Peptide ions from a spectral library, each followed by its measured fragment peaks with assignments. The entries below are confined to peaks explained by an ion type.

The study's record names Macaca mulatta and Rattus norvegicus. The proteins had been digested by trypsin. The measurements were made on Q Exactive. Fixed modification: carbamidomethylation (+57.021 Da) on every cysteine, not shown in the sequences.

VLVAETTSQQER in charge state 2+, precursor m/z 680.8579
102.055:92 imm E
143.117:110 int(VA-CO)
171.112:148 int(VA)
175.118:159 y1
185.165:716 a2
213.159:999 b2
300.155:90 int(VAE)
312.227:207 b3
560.276:76 y4
647.311:207 y5
748.358:278 y6
849.404:478 y7
978.445:494 y8
1049.483:844 y9
1148.552:473 y10
Match probability: 99%

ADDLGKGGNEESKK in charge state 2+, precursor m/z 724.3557
129.102:917 y1-H2O
130.086:106 y1-NH3
147.112:270 y1
159.076:64 a2
186.124:224 int(GK)
187.071:120 b2
216.134:218 int(SK)
275.207:124 y2
302.098:999 b3
362.241:190 y3
387.186:160 a4
415.181:88 b4
472.206:112 b5
488.758:96 y9^2+
491.282:98 y4
517.265:134 y10^2+
573.809:287 y11^2+
600.296:40 b6
631.324:146 y12^2+
631.824:151 y12^2+ iso1
657.317:71 b7
715.348:151 precursor-H2O^2+
715.846:179 precursor-NH3^2+
791.389:122 y7
830.397:100 y8-H2O
831.390:41 y8-NH3
848.409:883 y8
957.426:41 b10
976.499:202 y9
1033.526:520 y10
1086.458:40 b11
1173.496:70 b12
1301.595:103 b13
Match probability: 99%